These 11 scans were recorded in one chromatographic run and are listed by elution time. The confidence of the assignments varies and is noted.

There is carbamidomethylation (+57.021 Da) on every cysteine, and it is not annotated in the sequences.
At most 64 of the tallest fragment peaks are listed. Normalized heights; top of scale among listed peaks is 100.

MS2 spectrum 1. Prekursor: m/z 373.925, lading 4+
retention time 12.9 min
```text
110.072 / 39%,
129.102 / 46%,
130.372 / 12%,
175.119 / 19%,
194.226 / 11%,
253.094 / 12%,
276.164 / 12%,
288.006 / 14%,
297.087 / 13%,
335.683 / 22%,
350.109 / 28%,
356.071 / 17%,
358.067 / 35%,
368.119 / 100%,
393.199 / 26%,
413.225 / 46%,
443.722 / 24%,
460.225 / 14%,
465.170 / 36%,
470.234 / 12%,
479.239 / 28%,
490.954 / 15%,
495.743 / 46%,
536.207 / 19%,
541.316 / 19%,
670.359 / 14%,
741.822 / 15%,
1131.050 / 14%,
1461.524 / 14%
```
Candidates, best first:
  HDDPAATDEKHTR, confident
Modified residues: none
Chemical formula: C60H93N21O24
Calculated mass: 1491.6702 Da
Bonds covered: 11 of 12
Assignments: imm H at 110.072 | y1 at 175.119 | b2 at 253.094 | y2 at 276.164 | y5^2 at 335.683 | b3-H2O at 350.109 | b3 at 368.119 | y6^2 at 393.199 | y3 at 413.225 | y7^2 at 443.722 | b4 at 465.170 | y8-H2O^2 at 470.234 | y8^2 at 479.239 | b5 at 536.207 | y4 at 541.316 | y5 at 670.359

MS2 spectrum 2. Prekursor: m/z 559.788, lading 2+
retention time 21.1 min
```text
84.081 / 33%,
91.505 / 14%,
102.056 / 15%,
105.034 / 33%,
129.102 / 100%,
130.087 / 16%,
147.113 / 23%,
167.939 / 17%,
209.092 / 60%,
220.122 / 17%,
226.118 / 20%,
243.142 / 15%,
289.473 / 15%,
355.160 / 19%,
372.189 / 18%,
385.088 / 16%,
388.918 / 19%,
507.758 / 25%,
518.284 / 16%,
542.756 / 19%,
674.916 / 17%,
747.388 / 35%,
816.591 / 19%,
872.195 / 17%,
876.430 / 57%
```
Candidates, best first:
  NKETGALEEK, probable
Modified residues: none
Chemical formula: C46H79N13O19
Calculated mass: 1117.5615 Da
Bonds covered: 4 of 9
Assignments: imm K-NH3 at 84.081 | imm E at 102.056 | y1-H2O at 129.102 | y1-NH3 at 130.087 | y1 at 147.113 | b2-NH3 at 226.118 | b2 at 243.142 | b3-NH3 at 355.160 | b3 at 372.189 | y4 at 518.284 | y7 at 747.388 | y8 at 876.430

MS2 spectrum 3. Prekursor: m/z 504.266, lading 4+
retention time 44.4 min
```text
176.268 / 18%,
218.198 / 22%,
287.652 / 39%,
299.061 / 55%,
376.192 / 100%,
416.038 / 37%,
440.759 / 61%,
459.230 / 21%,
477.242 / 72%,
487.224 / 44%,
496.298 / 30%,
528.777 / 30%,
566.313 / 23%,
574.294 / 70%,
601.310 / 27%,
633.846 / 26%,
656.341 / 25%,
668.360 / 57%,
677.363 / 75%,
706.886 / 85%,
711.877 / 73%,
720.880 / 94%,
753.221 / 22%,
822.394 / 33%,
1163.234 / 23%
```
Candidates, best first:
  QRLESAQSRPISSPTGSGR, probable
Modified residues: none
Chemical formula: C81H140N30O30
Calculated mass: 2013.0352 Da
Bonds covered: 7 of 18
Protein: Small ribosomal subunit protein uS5 C-terminal domain-containing protein (C3747_40g133, A0A2V2V3D5)
Location: 374-392
Assignments: y6^2 at 287.652 | y4 at 376.192 | y5-H2O at 459.230 | y5 at 477.242 | b9^2 at 528.777 | y6 at 574.294 | y12^2 at 601.310 | b11^2 at 633.846 | y13-H2O^2 at 656.341 | b12-H2O^2 at 668.360 | b12^2 at 677.363 | b13-H2O^2 at 711.877 | b13^2 at 720.880

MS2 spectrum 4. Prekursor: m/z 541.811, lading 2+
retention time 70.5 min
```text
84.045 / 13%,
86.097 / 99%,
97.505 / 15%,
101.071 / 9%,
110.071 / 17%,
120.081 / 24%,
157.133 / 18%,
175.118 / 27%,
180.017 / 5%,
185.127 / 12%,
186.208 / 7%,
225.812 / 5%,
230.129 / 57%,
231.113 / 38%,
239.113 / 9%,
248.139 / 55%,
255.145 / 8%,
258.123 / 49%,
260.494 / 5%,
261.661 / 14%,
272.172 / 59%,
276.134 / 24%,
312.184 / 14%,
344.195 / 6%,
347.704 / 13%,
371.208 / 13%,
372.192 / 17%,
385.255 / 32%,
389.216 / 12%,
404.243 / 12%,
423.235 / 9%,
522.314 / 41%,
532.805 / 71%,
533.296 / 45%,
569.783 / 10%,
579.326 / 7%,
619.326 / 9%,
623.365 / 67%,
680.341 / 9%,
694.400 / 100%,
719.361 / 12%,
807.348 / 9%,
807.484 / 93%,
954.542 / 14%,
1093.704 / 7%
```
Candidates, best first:
  QFLATHLPR, possible
  QFIATHLPR, possible
Assignments for the leading candidate: imm Q-NH3 at 84.045 | imm L/I at 86.097 | a1 at 101.071 | imm H at 110.071 | imm F at 120.081 | internal LA-CO at 157.133 | y1 at 175.118 | internal LA at 185.127 | internal TH at 239.113 | a2 at 248.139 | y2-NH3 at 255.145 | b2-H2O at 258.123 | y4^2 at 261.661 | y2 at 272.172 | b2 at 276.134 | y5^2 at 312.184 | y6^2 at 347.704 | b3-H2O at 371.208 | b3-NH3 at 372.192 | y3 at 385.255 | b3 at 389.216 | y7^2 at 404.243 | internal LATH at 423.235 | y4 at 522.314 | parent-H2O^2 at 532.805 | parent-NH3^2 at 533.296 | y5 at 623.365 | b6-H2O at 680.341 | y6 at 694.400 | y7 at 807.484 | y8 at 954.542

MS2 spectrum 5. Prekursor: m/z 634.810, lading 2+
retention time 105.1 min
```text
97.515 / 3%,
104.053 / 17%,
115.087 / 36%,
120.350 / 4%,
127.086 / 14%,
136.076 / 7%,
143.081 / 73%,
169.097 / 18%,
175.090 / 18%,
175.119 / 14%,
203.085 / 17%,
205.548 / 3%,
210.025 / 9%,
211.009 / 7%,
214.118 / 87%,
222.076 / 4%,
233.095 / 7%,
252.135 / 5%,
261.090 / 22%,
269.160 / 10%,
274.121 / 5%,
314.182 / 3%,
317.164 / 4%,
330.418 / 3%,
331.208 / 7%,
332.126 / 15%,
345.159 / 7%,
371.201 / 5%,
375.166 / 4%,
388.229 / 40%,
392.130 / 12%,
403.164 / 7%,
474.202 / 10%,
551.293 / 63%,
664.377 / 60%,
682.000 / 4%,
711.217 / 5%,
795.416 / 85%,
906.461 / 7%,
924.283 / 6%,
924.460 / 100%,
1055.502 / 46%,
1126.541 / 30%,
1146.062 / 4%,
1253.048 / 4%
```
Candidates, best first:
  AAAMEMLYGGVR, confident
Modified residues: none
Chemical formula: C54H89N15O16S2
Calculated mass: 1267.6053 Da
Bonds covered: 9 of 11
Assignments: imm M at 104.053 | a2 at 115.087 | imm Y at 136.076 | b2 at 143.081 | internal AM-CO at 175.090 | y1 at 175.119 | internal AM at 203.085 | b3 at 214.118 | internal ME-CO at 233.095 | internal ME at 261.090 | internal AAM at 274.121 | y3-NH3 at 314.182 | a4 at 317.164 | y3 at 331.208 | internal AME at 332.126 | b4 at 345.159 | y4-NH3 at 371.201 | y4 at 388.229 | internal MEM at 392.130 | internal AAME at 403.164 | b5 at 474.202 | y5 at 551.293 | y6 at 664.377 | y7 at 795.416 | y8 at 924.460 | y9 at 1055.502 | y10 at 1126.541

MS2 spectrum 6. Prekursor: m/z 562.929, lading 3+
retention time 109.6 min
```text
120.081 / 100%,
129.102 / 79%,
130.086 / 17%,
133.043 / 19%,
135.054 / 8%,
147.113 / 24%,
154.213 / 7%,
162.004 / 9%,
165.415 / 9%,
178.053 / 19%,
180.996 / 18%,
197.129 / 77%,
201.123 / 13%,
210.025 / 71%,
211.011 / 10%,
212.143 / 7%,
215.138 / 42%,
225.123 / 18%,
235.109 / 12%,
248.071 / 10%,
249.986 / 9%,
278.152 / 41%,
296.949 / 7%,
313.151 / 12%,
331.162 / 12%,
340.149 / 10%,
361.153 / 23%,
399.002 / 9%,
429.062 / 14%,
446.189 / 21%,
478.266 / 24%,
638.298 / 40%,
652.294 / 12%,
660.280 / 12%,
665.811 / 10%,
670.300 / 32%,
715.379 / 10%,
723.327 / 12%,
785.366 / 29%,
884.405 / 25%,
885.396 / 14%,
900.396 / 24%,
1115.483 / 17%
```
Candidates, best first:
  ELDSKDVDFCSLMK, probable
Modified residues: only the fixed ones
Chemical formula: C71H115N17O26S2
Calculated mass: 1685.7641 Da
Bonds covered: 6 of 13
Assignments: imm F at 120.081 | y1-H2O at 129.102 | y1-NH3 at 130.086 | imm C(cam) at 133.043 | y1 at 147.113 | internal SL at 201.123 | a2 at 215.138 | b2-H2O at 225.123 | internal CS at 248.071 | y2 at 278.152 | internal DSK-H2O at 313.151 | internal DSK at 331.162 | b3-H2O at 340.149 | internal CSL at 361.153 | internal DSKD at 446.189 | y4 at 478.266 | y5 at 638.298 | b6-H2O at 670.300 | y6 at 785.366 | b8-H2O at 884.405 | y7 at 900.396

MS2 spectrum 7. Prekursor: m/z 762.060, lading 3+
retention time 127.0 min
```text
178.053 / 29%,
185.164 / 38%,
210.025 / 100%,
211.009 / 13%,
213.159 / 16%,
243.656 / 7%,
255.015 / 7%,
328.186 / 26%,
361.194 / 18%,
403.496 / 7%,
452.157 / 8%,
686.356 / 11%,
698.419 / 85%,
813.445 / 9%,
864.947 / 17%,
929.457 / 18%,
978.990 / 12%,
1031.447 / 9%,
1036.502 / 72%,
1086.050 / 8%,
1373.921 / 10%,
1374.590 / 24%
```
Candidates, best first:
  LVDVECVDRASQVDPLEALR, probable
Modified residues: only the fixed ones
Chemical formula: C96H162N28O34S
Calculated mass: 2283.1529 Da
Bonds covered: 7 of 19
Assignments: a2 at 185.164 | b2 at 213.159 | b3 at 328.186 | y6 at 698.419 | y7 at 813.445 | y15^2 at 864.947 | y16^2 at 929.457 | y17^2 at 978.990 | y18^2 at 1036.502 | y19^2 at 1086.050

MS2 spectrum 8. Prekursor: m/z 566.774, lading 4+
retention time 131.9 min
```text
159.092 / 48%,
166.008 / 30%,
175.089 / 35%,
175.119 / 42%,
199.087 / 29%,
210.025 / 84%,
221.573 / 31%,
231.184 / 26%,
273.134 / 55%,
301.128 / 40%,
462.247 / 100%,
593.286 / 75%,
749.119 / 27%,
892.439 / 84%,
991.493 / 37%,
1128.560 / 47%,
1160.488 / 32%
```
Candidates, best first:
  NWMAYLDNKHVAEVMWTR, probable
Modified residues: none
Chemical formula: C102H150N28O27S2
Calculated mass: 2263.0667 Da
Bonds covered: 7 of 17
Assignments: imm W at 159.092 | y1 at 175.119 | a2 at 273.134 | b2 at 301.128 | y3 at 462.247 | y4 at 593.286 | y7 at 892.439 | y8 at 991.493 | y9 at 1128.560

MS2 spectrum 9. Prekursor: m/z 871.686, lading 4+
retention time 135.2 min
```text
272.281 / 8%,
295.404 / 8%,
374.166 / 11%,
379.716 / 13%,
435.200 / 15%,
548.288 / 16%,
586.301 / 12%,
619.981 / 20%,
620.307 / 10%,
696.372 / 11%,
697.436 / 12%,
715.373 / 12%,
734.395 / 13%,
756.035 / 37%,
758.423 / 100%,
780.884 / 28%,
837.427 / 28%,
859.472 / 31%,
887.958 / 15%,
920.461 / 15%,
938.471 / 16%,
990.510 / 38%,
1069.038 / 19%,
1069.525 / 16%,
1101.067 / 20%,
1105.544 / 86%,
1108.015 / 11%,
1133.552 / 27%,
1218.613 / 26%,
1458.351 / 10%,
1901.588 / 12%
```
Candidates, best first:
  IADRLKASQNTCAMLTTFNEIDMTPLIEMR, probable
Modified residues: only the fixed ones
Chemical formula: C147H247N41O48S4
Calculated mass: 3482.7030 Da
Bonds covered: 14 of 29
Assignments: y6^2 at 379.716 | y3 at 435.200 | y4 at 548.288 | b6 at 697.436 | b13^2 at 715.373 | b20^3 at 756.035 | y6 at 758.423 | b14^2 at 780.884 | b15^2 at 837.427 | y7 at 859.472 | b16^2 at 887.958 | b17^2 at 938.471 | y8 at 990.510 | b19^2 at 1069.038 | y9 at 1105.544 | b20^2 at 1133.552 | y10 at 1218.613

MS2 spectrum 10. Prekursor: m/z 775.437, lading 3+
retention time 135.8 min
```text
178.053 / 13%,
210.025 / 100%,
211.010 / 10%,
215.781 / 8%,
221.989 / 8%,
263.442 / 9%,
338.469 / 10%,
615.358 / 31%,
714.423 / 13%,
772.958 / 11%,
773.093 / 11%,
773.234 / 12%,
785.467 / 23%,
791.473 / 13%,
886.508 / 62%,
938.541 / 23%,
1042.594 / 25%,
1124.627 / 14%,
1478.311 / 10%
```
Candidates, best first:
  VPDRPLLFWGTGVTAVQQALR, probable
Modified residues: none
Chemical formula: C107H170N30O28
Calculated mass: 2323.2801 Da
Bonds covered: 8 of 20
Assignments: y5 at 615.358 | y6 at 714.423 | y7 at 785.467 | b7 at 791.473 | y8 at 886.508 | b8 at 938.541 | y10 at 1042.594 | b9 at 1124.627

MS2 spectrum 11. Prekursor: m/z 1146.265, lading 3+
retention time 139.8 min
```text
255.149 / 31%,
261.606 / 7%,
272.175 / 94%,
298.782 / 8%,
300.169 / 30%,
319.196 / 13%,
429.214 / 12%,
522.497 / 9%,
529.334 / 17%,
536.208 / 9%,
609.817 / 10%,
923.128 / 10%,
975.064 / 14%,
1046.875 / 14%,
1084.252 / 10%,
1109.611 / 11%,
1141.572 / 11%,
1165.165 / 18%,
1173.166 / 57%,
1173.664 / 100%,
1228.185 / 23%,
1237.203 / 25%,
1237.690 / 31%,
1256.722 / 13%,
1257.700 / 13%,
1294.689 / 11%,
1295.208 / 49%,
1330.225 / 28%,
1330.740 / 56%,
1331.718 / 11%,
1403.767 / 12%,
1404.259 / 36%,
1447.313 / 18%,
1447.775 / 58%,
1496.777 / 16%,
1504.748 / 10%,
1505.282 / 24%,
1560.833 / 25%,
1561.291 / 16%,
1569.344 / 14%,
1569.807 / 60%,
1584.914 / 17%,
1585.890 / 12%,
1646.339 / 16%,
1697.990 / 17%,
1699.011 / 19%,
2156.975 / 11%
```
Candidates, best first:
  WIEDSFADQPSVNHIINTLSEIERLPITAK, probable
Modified residues: none
Chemical formula: C154H242N40O49
Calculated mass: 3435.7674 Da
Bonds covered: 12 of 29
Assignments: a2 at 272.175 | b2 at 300.169 | y3 at 319.196 | b3 at 429.214 | y5 at 529.334 | y21^2 at 1173.166 | y21^2 M+1 at 1173.664 | y22-H2O^2 at 1228.185 | y22^2 at 1237.203 | y11 at 1256.722 | y23^2 at 1294.689 | y24^2 at 1330.225 | y25^2 at 1403.767 | y25^2 M+1 at 1404.259 | y14 at 1584.914 | y15 at 1697.990

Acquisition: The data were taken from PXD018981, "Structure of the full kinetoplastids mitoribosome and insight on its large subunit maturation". The study's record names Leishmania tarentolae and Trypanosoma cruzi cruzi. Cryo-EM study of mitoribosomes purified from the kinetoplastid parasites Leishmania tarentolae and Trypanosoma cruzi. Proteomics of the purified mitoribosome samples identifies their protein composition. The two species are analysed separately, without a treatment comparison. Enzyme used for proteolysis: trypsin. Instrument: Q Exactive.